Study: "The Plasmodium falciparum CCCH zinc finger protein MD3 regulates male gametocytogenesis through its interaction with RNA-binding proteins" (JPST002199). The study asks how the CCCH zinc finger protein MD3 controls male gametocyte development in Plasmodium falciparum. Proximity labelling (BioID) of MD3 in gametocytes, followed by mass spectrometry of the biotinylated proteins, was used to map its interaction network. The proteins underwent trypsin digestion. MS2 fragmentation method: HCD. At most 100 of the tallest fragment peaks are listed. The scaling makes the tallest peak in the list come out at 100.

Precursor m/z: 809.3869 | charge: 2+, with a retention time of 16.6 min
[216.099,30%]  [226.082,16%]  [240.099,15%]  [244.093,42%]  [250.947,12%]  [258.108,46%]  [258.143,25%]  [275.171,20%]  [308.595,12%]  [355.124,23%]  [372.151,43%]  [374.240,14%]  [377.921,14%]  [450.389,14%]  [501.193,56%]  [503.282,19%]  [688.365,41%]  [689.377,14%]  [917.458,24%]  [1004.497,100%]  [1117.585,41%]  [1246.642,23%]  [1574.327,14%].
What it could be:
- NEQEISTQGQEVQK (very high)
Modified residues: none
Monoisotopic mass: 1616.7642 Da
Mass error: -3.1 ppm
Explained intensity: 81%
Cleavages seen: 8 of 13
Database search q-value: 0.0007
Observed mass: 1616.759 Da
Peak assignments: 216.099: a2; 226.082: b2-H2O; 240.099: int(EQ-H2O); 244.093: b2; 258.108: int(EQ); 258.143: y2-NH3; 275.171: y2; 355.124: b3-NH3; 372.151: b3; 374.240: y3; 501.193: b4; 503.282: y4; 688.365: y6; 1004.497: y9; 1117.585: y10